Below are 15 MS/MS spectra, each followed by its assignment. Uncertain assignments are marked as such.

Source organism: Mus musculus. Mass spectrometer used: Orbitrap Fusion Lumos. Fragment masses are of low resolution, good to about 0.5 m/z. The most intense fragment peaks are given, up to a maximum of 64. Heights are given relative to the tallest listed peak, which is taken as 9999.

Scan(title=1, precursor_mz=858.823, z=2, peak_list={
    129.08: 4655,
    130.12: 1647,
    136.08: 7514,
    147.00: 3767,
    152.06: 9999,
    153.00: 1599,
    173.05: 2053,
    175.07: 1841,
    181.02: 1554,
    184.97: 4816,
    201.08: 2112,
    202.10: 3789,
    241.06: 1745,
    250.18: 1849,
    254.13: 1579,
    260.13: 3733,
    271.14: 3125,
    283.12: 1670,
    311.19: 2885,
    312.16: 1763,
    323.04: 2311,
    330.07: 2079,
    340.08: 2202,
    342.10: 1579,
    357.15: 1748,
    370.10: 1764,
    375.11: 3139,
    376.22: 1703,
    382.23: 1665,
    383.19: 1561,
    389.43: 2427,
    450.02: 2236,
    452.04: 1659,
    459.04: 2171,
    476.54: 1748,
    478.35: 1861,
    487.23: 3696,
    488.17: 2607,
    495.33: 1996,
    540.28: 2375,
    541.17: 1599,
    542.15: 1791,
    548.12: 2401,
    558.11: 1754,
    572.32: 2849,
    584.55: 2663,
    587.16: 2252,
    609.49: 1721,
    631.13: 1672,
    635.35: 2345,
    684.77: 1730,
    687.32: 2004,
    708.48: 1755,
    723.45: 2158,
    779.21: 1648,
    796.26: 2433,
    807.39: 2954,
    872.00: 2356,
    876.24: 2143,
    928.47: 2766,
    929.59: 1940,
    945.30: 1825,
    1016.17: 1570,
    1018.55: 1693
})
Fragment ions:
147.00: y1 +K
260.13: y2 +L
375.11: y3 +D
635.35: y5 +FL
807.39: y7 +GD
202.10: b2 +SN
129.08: y1-H2O
357.15: y3-H2O
184.97: b2-NH3
271.14: b3-H2O
487.23: b5-H3PO4
558.11: b6-H3PO4
Potential peptides: {"SNSS(+79.97)EASS(+79.97)GDFLDLK": 0.50, "SNSS(+79.97)EAS(+79.97)SGDFLDLK": 0.20, "SNSSEAS(+79.97)S(+79.97)GDFLDLK": 0.20, "SNS(+79.97)SEASS(+79.97)GDFLDLK": 0.05}
These differ only in where the modification sits.

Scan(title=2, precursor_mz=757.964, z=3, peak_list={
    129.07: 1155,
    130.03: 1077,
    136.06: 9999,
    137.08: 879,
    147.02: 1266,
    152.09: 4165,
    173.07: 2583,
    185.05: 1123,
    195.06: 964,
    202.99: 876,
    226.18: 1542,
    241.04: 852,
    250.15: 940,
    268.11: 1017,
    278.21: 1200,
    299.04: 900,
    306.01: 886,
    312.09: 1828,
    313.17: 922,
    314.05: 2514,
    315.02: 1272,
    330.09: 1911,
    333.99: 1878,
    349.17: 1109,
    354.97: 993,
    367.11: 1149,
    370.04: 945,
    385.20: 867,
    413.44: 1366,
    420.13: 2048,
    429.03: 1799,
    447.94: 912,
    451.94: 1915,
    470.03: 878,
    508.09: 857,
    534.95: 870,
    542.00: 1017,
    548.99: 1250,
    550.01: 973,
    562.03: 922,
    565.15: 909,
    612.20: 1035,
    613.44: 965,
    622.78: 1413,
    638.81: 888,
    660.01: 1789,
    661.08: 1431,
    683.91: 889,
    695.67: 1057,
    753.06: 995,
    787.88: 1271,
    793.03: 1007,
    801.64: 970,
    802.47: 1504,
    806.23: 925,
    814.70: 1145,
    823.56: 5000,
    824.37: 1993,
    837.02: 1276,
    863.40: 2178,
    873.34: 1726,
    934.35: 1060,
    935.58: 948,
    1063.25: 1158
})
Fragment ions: none
Potential peptides: unassigned

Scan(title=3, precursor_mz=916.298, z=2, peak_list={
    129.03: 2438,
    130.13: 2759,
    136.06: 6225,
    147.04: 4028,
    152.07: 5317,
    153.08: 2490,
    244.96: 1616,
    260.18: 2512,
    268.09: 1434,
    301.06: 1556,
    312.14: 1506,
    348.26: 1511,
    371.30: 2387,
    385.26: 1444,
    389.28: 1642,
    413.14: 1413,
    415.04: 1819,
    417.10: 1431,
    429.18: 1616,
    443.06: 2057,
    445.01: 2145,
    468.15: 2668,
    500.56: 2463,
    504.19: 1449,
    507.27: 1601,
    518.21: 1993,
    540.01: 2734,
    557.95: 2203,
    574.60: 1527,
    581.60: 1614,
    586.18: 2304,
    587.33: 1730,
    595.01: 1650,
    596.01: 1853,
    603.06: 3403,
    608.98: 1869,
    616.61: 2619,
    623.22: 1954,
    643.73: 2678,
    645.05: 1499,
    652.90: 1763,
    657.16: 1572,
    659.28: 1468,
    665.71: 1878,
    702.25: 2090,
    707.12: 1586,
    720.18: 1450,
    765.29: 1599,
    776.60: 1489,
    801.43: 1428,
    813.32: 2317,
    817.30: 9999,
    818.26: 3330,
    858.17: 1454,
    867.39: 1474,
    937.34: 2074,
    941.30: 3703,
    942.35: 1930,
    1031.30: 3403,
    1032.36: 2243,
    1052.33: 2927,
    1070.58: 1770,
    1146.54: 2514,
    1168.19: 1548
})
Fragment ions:
147.04: y1 +K
260.18: y2 +L
389.28: y3 +E
504.19: y4 +D
129.03: y1-H2O
130.13: y1-NH3
371.30: y3-H2O
702.25: y6-H3PO4
817.30: y7-H3PO4
1031.30: y9-H3PO4
1146.54: y10-H3PO4
720.18: b7-H3PO4
445.01: a4
867.39: parent-H3PO4 2+
Potential peptides: {"SS(+79.97)MSDDDVDS(+79.97)EDELK": 0.35, "S(+79.97)SMSDDDVDS(+79.97)EDELK": 0.35, "SSMS(+79.97)DDDVDS(+79.97)EDELK": 0.25}
These differ only in where the modification sits.

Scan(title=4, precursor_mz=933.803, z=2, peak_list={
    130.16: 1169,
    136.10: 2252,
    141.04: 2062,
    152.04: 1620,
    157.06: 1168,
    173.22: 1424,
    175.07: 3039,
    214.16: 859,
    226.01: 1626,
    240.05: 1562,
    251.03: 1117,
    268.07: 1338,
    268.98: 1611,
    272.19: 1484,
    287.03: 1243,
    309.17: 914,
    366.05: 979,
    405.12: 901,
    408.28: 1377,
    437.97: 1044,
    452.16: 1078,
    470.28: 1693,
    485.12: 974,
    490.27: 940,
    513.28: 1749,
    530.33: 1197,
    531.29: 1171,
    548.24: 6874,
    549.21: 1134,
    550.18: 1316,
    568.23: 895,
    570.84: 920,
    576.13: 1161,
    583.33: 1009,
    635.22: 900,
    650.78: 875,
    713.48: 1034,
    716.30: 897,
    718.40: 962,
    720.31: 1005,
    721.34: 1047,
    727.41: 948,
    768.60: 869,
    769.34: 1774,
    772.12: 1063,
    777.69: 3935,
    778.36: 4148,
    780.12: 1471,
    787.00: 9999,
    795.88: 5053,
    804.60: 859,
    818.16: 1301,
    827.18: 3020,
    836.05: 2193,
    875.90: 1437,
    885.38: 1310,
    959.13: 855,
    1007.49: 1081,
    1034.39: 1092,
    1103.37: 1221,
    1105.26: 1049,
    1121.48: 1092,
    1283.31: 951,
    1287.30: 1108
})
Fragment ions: none
Potential peptides: none found

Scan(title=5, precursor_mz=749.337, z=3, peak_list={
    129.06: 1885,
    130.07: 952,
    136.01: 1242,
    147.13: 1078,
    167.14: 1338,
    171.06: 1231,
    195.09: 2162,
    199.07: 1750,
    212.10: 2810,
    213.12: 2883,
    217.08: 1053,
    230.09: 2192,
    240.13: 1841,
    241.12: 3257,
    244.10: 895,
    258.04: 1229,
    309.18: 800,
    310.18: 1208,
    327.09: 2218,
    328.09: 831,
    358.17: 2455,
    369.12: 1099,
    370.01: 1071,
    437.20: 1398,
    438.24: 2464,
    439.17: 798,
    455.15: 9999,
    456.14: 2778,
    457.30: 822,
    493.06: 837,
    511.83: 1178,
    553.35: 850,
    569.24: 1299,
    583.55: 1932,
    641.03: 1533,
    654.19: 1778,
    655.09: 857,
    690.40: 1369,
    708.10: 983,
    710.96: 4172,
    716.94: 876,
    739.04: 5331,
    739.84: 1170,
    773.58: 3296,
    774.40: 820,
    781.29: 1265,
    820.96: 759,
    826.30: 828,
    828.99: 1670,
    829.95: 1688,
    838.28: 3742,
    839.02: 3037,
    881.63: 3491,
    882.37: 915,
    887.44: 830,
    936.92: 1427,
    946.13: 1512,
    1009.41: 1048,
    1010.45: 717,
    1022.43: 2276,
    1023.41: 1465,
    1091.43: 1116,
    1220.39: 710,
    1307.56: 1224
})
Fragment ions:
147.13: y1 +K
358.17: y3 +PN
455.15: y4 +P
569.24: y5 +N
1009.41: y9
583.55: y10 2+ +R
641.03: y11 2+ +D
690.40: y12 2+ +V
739.04: y13 2+ +P
493.06: y13 3+
258.04: b2 +QE
839.02: b14 2+
129.06: y1-H2O
244.10: y2-NH3
437.20: y4-H2O
438.24: y4-NH3
781.29: y7-H2O
773.58: y14-H3PO4 2+
838.28: y15-H3PO4 2+
881.63: y16-H3PO4 2+
946.13: y17-H3PO4 2+
240.13: b2-H2O
241.12: b2-NH3
369.12: b3-H2O
1220.39: b10-NH3
230.09: a2
716.94: parent-H3PO4 3+
439.17: y4-NH3 isotope
Potential peptides: {"QEESES(+79.97)PVDRPLTENPPNK": 0.98}

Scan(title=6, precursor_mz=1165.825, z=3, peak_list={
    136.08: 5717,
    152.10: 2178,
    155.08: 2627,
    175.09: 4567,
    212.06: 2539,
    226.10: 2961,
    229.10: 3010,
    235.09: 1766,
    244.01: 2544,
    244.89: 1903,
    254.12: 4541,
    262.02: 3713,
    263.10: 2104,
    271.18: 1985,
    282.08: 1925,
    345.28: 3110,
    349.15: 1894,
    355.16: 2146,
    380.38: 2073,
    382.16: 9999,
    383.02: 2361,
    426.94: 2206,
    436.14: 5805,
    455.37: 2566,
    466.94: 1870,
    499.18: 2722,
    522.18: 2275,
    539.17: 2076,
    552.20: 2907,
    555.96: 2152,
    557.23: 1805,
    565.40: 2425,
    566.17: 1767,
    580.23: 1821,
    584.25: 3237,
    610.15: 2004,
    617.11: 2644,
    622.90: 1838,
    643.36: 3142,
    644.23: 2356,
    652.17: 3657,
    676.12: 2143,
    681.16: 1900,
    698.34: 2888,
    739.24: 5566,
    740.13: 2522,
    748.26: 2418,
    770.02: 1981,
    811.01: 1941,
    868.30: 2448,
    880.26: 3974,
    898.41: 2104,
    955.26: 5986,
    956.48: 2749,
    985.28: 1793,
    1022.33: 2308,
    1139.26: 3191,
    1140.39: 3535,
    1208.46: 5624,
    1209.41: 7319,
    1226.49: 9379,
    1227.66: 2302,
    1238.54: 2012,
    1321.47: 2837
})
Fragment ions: none
Potential peptides: none found

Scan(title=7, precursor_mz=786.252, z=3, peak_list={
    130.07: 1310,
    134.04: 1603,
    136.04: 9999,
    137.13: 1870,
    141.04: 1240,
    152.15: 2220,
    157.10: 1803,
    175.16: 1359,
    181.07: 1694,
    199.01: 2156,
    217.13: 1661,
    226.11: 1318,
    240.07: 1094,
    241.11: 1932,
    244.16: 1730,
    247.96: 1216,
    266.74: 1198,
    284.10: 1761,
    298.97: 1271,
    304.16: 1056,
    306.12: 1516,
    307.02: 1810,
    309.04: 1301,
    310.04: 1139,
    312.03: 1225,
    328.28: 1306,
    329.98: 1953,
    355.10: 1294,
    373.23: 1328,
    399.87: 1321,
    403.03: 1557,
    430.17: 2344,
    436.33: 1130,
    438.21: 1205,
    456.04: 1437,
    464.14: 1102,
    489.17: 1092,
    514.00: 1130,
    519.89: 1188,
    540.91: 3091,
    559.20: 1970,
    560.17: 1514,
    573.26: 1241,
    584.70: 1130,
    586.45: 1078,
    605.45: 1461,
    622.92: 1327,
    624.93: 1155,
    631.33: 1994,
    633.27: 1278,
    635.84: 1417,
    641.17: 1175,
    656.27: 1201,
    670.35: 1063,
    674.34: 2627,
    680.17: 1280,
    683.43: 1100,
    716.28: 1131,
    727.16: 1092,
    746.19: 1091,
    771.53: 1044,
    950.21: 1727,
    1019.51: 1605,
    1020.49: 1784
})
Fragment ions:
175.16: y1 +R
304.16: y2 +E
217.13: b2 +ES
157.10: y1-H2O
373.23: y3-H3PO4
430.17: y4-H3PO4
674.34: y6-H3PO4
199.01: b2-H2O
559.20: y5-H3PO4 or y9-H3PO4 2+
Potential peptides: {"ESEENET(+79.97)DKS(+79.97)EFDEGS(+79.97)ER": 0.85, "ES(+79.97)EENETDKS(+79.97)EFDEGS(+79.97)ER": 0.10}
These differ only in where the modification sits.

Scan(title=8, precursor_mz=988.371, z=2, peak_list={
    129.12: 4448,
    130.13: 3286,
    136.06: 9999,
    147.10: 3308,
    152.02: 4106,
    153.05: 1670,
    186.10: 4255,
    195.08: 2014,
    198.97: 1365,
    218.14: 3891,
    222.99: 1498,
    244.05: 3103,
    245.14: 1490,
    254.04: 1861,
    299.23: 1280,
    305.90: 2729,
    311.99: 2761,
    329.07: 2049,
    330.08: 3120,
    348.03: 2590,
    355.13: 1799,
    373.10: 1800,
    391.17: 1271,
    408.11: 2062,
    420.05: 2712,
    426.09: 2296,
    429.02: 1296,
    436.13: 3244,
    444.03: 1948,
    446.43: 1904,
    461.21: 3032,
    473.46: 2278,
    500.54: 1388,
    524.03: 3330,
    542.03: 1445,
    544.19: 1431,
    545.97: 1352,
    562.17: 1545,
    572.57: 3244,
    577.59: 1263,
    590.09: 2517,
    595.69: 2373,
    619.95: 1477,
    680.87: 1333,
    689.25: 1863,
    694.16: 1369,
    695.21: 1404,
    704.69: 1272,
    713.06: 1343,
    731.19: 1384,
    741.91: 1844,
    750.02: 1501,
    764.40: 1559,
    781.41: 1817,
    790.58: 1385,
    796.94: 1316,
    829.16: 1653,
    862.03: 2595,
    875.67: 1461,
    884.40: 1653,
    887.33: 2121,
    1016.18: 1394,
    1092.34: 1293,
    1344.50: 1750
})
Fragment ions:
147.10: y1 +K
218.14: y2 +A
461.21: y4 +NE
689.25: y6 +VE
186.10: b2 +GQ
299.23: b3 +L
436.13: b4 +H
129.12: y1-H2O
562.17: b6-H3PO4
764.40: b8-H3PO4
408.11: a4
Potential peptides: {"GQLHGS(+79.97)SDES(+79.97)EVENEAK": 0.65, "GQLHGSS(+79.97)DES(+79.97)EVENEAK": 0.30}
These differ only in where the modification sits.

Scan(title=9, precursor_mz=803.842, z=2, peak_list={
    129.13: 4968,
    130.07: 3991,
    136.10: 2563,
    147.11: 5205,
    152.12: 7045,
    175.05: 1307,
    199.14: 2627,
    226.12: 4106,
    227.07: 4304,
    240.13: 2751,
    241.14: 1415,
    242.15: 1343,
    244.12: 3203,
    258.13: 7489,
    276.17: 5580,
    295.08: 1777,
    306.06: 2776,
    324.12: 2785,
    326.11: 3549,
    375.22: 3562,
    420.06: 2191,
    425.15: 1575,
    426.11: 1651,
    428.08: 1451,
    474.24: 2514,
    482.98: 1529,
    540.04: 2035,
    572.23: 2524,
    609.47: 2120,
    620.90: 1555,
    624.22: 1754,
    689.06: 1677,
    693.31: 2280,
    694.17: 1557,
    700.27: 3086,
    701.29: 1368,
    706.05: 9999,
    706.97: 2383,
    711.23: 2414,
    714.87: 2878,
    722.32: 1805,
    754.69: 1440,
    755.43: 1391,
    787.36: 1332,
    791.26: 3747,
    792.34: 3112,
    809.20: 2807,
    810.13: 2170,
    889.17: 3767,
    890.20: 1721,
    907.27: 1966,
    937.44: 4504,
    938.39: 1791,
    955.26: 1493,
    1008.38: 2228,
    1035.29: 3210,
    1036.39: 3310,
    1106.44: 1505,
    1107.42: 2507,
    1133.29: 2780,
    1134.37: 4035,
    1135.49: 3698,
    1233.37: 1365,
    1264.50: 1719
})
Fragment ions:
147.11: y1 +K
276.17: y2 +E
375.22: y3 +V
474.24: y4 +V
700.27: y6 +PE
787.36: y7 +S
324.12: b2 +RS(+79.97)
907.27: b7
1133.29: b9 +PE
258.13: y2-H2O
226.12: b2-H3PO4
306.06: b2-H2O
722.32: b6-H3PO4
129.13: a1
701.29: y6 isotope
Potential peptides: {"RS(+79.97)S(+79.97)SELSPEVVEK": 0.55, "RS(+79.97)SS(+79.97)ELSPEVVEK": 0.25, "RSS(+79.97)S(+79.97)ELSPEVVEK": 0.15}
These differ only in where the modification sits.

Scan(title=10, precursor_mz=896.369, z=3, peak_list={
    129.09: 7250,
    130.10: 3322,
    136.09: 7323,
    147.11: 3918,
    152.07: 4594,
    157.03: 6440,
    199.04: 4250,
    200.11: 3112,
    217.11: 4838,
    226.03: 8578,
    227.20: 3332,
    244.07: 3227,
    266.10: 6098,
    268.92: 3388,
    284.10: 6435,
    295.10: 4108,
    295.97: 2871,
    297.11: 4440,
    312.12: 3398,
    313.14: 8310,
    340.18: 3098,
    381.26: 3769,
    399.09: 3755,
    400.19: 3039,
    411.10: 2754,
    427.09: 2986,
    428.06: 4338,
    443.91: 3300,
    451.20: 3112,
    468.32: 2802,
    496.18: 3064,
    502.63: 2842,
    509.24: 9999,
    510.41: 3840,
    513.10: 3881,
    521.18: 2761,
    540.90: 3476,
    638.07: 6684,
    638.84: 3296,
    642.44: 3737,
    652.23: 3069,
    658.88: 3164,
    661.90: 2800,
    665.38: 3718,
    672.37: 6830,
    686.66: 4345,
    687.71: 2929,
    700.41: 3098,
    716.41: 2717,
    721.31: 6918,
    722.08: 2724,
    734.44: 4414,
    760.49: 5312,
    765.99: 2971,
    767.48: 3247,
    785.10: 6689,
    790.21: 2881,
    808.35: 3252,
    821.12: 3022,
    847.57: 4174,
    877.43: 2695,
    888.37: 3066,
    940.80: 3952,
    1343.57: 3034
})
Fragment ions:
147.11: y1 +K
284.10: y2 +H
509.24: y4 +PQ
734.44: y6 +PK
217.11: b2 +DT
129.09: y1-H2O
716.41: y6-H2O
877.43: y15-H3PO4 2+
199.04: b2-H2O
312.12: b3-H2O
136.09: Imm-Y
510.41: y4 isotope
Potential peptides: {"DTLS(+79.97)NPQSPQPS(+79.97)PYNS(+79.97)PKPQHK": 0.60, "DTLSNPQS(+79.97)PQPS(+79.97)PYNS(+79.97)PKPQHK": 0.10, "DT(+79.97)LSNPQSPQPS(+79.97)PYNS(+79.97)PKPQHK": 0.10, "DTLS(+79.97)NPQSPQPS(+79.97)PY(+79.97)NSPKPQHK": 0.10}
These differ only in where the modification sits.

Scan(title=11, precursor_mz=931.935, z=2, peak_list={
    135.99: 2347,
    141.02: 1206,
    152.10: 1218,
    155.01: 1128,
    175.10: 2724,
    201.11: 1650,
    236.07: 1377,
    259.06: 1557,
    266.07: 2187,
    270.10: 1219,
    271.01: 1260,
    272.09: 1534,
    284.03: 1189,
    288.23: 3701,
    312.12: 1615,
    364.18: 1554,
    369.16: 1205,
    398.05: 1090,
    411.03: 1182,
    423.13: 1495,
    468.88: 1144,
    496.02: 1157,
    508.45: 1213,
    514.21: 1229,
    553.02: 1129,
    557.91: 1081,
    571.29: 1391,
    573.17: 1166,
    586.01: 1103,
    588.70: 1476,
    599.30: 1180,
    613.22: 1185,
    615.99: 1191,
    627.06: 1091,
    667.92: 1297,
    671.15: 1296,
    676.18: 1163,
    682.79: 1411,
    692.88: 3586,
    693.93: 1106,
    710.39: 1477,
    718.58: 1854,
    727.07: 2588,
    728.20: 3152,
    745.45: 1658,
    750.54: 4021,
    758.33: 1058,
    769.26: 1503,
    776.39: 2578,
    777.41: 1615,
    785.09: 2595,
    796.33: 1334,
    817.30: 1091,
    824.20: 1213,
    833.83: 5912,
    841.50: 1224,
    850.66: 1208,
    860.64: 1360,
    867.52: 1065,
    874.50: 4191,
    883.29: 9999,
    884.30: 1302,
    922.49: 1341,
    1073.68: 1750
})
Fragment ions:
175.10: y1 +R
288.23: y2 +L
514.21: y4 +PE
833.83: y15 2+
284.03: b3 +VPS
573.17: b6 +DSS
270.10: y2-H2O
710.39: y6-NH3
266.07: b3-H2O
883.29: parent-H3PO4 2+
Potential peptides: {"VPSDSSLGT(+79.97)PDGRPELR": 0.50, "VPS(+79.97)DSSLGTPDGRPELR": 0.25, "VPSDSS(+79.97)LGTPDGRPELR": 0.10}
These differ only in where the modification sits.

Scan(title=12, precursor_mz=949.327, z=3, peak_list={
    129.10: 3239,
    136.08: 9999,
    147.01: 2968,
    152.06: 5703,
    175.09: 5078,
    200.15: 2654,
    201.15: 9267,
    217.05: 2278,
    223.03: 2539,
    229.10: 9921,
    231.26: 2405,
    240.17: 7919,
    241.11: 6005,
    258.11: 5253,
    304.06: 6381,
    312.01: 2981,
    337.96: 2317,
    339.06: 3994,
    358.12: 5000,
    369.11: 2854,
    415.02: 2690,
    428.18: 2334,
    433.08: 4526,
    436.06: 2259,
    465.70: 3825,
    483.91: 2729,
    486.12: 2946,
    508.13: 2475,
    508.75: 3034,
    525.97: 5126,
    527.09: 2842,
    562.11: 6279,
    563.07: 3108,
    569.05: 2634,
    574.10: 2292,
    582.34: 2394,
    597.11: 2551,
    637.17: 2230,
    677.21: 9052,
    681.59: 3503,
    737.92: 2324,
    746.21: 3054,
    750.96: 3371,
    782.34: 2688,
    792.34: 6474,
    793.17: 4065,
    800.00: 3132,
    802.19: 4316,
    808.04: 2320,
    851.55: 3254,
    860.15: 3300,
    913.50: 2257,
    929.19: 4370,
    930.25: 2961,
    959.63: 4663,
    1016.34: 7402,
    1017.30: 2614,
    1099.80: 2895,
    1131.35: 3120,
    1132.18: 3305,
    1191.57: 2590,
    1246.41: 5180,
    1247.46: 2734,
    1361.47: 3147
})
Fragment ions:
175.09: y1 +R
304.06: y2 +E
433.08: y3 +E
217.05: y3 2+
562.11: y4 +E
677.21: y5 +D
339.06: y5 2+
792.34: y6 +D
929.19: y7 +H
1016.34: y8 +S
508.75: y8 2+
1131.35: y9 +D
1246.41: y10 +D
1361.47: y11 +D
681.59: y11 2+
746.21: y12 2+ +E
229.10: b2 +VE
358.12: b3 +E
486.12: b4 +Q
201.15: a2
563.07: y4 isotope
793.17: y6 isotope
930.25: y7 isotope
1017.30: y8 isotope
1247.46: y10 isotope
Potential peptides: {"VEEQVEDS(+79.97)DDEEDDDSHDDEEER isolated at M+1": 0.99}

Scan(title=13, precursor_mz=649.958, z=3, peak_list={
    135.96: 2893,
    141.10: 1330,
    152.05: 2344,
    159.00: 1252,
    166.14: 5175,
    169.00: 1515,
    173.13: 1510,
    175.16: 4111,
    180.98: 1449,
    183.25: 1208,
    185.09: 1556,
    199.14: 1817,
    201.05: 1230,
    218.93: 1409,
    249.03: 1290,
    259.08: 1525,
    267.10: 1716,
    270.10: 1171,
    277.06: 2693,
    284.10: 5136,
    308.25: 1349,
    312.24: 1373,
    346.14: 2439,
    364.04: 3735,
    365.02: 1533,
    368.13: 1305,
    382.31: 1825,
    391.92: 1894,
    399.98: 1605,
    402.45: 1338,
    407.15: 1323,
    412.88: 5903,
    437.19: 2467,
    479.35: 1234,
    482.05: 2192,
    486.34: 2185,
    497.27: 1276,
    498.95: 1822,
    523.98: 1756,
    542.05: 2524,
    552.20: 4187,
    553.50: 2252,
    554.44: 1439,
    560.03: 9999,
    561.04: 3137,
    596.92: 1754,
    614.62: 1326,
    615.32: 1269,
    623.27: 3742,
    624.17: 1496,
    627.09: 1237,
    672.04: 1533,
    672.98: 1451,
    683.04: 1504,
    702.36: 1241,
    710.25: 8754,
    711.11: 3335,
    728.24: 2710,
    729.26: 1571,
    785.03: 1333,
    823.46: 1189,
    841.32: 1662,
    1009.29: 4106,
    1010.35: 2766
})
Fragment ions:
175.16: y1 +R
437.19: y3 +FD
552.20: y4 +D
623.27: y5 +A
312.24: y5 2+
710.25: y6 +S
823.46: y7 +L
1009.29: y9 +GE
683.04: y12 2+ +ELI
201.05: b2 +SL
368.13: b3 +S(+79.97)
498.95: b9 2+
270.10: b3-H3PO4
615.32: b6-H3PO4
728.24: b7-H3PO4
173.13: a2
624.17: y5 isotope
711.11: y6 isotope
729.26: b7-H3PO4 isotope
1010.35: y9 isotope
Potential peptides: {"SLS(+79.97)ESELIGELSADFDR": 0.60, "S(+79.97)LSESELIGELSADFDR": 0.20, "SLSES(+79.97)ELIGELSADFDR": 0.15}
These differ only in where the modification sits.

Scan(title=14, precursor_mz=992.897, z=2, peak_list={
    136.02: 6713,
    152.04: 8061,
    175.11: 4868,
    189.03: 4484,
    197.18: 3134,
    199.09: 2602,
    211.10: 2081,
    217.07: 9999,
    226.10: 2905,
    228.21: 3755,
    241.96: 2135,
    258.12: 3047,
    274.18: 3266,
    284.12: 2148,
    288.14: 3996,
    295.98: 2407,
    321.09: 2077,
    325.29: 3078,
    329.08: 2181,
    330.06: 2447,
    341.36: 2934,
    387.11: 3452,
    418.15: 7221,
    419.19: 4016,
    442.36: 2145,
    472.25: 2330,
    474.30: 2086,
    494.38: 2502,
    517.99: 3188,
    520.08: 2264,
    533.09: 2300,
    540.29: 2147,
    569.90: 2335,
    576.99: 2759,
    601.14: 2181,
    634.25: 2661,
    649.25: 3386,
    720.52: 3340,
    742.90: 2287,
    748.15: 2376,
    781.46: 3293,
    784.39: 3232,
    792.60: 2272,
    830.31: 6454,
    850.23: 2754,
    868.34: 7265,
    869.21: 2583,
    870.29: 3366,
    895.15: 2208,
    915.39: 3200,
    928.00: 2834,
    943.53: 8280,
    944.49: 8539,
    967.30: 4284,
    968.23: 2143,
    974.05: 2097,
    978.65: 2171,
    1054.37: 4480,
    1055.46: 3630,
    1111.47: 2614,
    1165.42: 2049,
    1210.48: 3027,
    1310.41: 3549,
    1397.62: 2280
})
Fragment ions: none
Potential peptides: no peptide assigned

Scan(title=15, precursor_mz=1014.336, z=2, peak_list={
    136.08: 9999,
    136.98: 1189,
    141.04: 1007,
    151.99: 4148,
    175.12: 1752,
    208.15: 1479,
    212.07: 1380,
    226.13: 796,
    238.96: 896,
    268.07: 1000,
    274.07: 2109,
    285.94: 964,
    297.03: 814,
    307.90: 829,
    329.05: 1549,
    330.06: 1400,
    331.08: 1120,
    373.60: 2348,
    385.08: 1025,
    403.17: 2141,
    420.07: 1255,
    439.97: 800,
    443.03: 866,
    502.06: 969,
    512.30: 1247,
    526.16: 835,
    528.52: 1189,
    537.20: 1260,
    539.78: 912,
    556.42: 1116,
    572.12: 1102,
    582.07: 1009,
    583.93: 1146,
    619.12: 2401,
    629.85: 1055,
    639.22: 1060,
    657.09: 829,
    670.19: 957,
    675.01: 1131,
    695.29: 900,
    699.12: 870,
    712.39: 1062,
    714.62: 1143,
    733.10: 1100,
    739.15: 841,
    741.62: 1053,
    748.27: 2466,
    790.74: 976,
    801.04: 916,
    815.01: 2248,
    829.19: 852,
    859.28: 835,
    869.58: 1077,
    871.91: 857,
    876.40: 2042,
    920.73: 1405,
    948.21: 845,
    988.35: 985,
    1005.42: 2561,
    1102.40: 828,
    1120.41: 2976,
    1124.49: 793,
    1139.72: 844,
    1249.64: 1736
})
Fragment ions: none
Potential peptides: no confident match